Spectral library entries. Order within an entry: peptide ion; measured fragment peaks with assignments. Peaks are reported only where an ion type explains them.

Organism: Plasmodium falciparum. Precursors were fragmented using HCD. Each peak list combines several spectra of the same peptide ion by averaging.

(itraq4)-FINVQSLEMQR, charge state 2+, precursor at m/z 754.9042
[145.1081,100] [tag ion]
[158.0926,10] [y1-NH3]
[173.1288,9] [int. SL-CO]
[175.1192,63] [y1]
[201.1238,12] [int. SL]
[216.0984,10] [int. QS]
[228.1347,13] [int. IN]
[243.1345,16] [int. LE]
[264.1837,27] [a1]
[292.1794,86] [b1]
[405.2636,23] [b2]
[434.2196,31] [y3]
[491.3111,10] [a3]
[519.3069,76] [b3]
[563.2608,11] [y4]
[590.3801,12] [a4]
[618.3761,33] [b4]
[676.3468,12] [y5]
[763.3786,37] [y6]
[874.4158,16] [y7-NH3]
[891.4384,59] [y7]
[990.5073,35] [y8]
[1087.5231,10] [y9-NH3]
[1104.5492,66] [y9]
[1217.6346,56] [y10]
Assignment confidence: 99%

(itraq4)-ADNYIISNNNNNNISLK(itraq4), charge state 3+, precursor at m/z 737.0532
[136.0765,41] [Y immonium]
[145.1091,21] [tag ion]
[183.1139,6] [int. IS-H2O]
[184.0728,11] [int. SN-H2O]
[200.1407,10] [int. NI-CO]
[201.1246,6] [int. IS]
[202.0835,8] [int. SN]
[228.1357,8] [int. NI]
[229.0946,19] [int. NN]
[230.0787,9] [int. DN]
[291.2166,100] [y1]
[331.1759,13] [b2]
[404.3016,32] [y2]
[445.2195,34] [b3]
[491.3344,62] [y3]
[580.2889,34] [a4]
[604.4202,14] [y4]
[608.2841,97] [b4]
[693.3748,7] [a5]
[718.4635,7] [y5]
[721.3693,50] [b5]
[834.4541,12] [b6]
Assignment confidence: 99%

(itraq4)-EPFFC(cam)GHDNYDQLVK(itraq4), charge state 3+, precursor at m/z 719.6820
[110.0715,35] [H immonium]
[136.0760,14] [Y immonium]
[145.1087,45] [tag ion]
[217.1341,11] [int. PF-CO]
[244.0934,5] [int. DQ]
[245.1292,11] [int. PF]
[246.1573,29] [a1]
[253.0938,5] [int. HD]
[274.1526,37] [b1]
[291.2156,100] [y1]
[371.2056,5] [b2]
[390.2844,54] [y2]
[490.2805,6] [a3]
[503.3691,25] [y3]
[510.2314,5] [b7^2]
[518.2748,16] [b3]
[567.7453,25] [b8^2]
[613.4172,7] [y4-H2O]
[614.4016,25] [y4-NH3]
[624.7669,16] [b9^2]
[631.4283,20] [y4]
[637.3495,7] [a4]
[665.3441,9] [b4]
[714.0119,8] [p-NH3^3]
[746.4558,18] [y5]
[763.8125,8] [b11^2]
[825.3754,5] [b5]
[827.8421,5] [b12^2]
[882.3964,11] [b6]
[909.5182,7] [y6]
[942.4501,14] [y14^2]
[1023.5621,6] [y7]
[1138.5872,5] [y8]
Assignment confidence: 99%

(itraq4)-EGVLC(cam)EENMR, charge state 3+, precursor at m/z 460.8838
[133.0431,35] [C(cam) immonium]
[145.1081,11] [tag ion]
[158.0925,10] [y1-NH3]
[175.1191,31] [y1]
[226.0827,3] [int. EN-H2O]
[241.0822,5] [int. EE-H2O]
[244.0932,4] [int. EN]
[246.1570,6] [a1]
[259.0927,3] [int. EE]
[262.0860,4] [int. C(cam)E-CO]
[274.1523,13] [b1]
[289.1337,8] [y2-NH3]
[290.0811,6] [int. C(cam)E]
[306.1599,11] [y2]
[331.1740,32] [b2]
[402.2478,66] [a3]
[403.1766,8] [y3-NH3]
[420.2033,21] [y3]
[430.2427,100] [b3]
[515.3325,6] [a4]
[531.2357,8] [y4-H2O]
[543.3274,23] [b4]
[549.2463,24] [y4]
[660.2786,9] [y5-H2O]
[678.2891,23] [y5]
[838.3200,9] [y6]
Assignment confidence: 99%

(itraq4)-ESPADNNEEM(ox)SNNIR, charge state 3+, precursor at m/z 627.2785
[102.0548,25] [E immonium]
[175.1184,33] [y1]
[230.0759,8] [int. DN]
[288.2014,17] [y2]
[361.1813,35] [b2]
[375.6822,9] [y6^2]
[402.2449,24] [y3]
[516.2859,29] [y4]
[529.2717,70] [b4]
[585.3110,11] [y5-H2O]
[603.3180,100] [y5]
[604.3132,27] [y5 13C]
[644.2983,79] [b5]
[686.3538,43] [y6-CH4SO]
[750.3520,81] [y6]
[758.3397,58] [b6]
[815.3971,45] [y7-CH4SO]
[855.3532,18] [b7-NH3]
[872.3852,36] [b7]
[873.3772,15] [b7 13C]
[879.3954,71] [y7]
[944.4356,17] [y8-CH4SO]
[984.4040,10] [b8-NH3]
[990.4260,10] [y8-H2O]
[1001.4214,17] [b8]
[1008.4309,20] [y8]
Assignment confidence: 99%

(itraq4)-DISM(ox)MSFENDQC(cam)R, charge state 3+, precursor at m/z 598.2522
[101.0716,46] [Q immonium]
[102.0556,32] [E immonium]
[104.0535,48] [M immonium]
[145.1088,47] [tag ion]
[175.1200,56] [y1]
[260.1383,37] [b1]
[373.2235,34] [b2]
[442.2449,74] [b3-H2O]
[460.2558,48] [b3]
[463.2118,74] [y3]
[578.2393,31] [y4]
[589.2811,37] [b4-H2O]
[607.2922,100] [b4]
[692.2833,73] [y5]
[821.3276,51] [y6]
[968.3967,46] [y7]
Assignment confidence: 99%